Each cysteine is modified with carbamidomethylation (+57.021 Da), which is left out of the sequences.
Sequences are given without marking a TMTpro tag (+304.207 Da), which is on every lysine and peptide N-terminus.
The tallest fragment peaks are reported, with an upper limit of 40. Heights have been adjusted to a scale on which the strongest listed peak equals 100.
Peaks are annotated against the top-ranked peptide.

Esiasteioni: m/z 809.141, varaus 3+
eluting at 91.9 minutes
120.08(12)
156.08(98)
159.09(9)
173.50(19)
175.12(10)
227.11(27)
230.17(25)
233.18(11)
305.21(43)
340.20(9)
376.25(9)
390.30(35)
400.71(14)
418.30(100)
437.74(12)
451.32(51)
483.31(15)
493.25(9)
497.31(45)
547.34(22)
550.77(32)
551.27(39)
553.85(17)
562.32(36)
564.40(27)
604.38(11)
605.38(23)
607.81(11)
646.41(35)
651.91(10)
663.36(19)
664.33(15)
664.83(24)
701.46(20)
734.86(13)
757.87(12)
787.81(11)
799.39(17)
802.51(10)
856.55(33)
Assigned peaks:
451.32 → y1 +K
564.40 → y2 +L
701.46 → y3 +H
802.51 → y4 +T
418.30 → b1 +I
547.34 → b2 +E
646.41 → b3 +V
856.55 → b5 +PL
497.31 → b6^2 +H
553.85 → b7^2 +L
390.30 → a1
787.81 → parent-64^3
305.21 → tag ion
Ranking:
  IEVPLHLLM(+15.99)EQTHLK (0.99)
Modified residues: oxidation on M9
Elemental formula: C98[13C]14H187N23[15N]4O29S
Explained intensity: 45%
Bonds covered: 10 of 14
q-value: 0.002
Taxon: Rattus norvegicus
Measured neutral mass: 2424.401 Da
Residues the ladder does not order: P4-L5, L8-Q11

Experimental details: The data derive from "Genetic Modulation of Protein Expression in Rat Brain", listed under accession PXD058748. The sample material stems from Rattus norvegicus. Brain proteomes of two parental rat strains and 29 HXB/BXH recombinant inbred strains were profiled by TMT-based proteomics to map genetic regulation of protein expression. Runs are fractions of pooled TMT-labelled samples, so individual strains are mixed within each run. The protease here was trypsin. Run on Orbitrap Fusion, fragmented with HCD.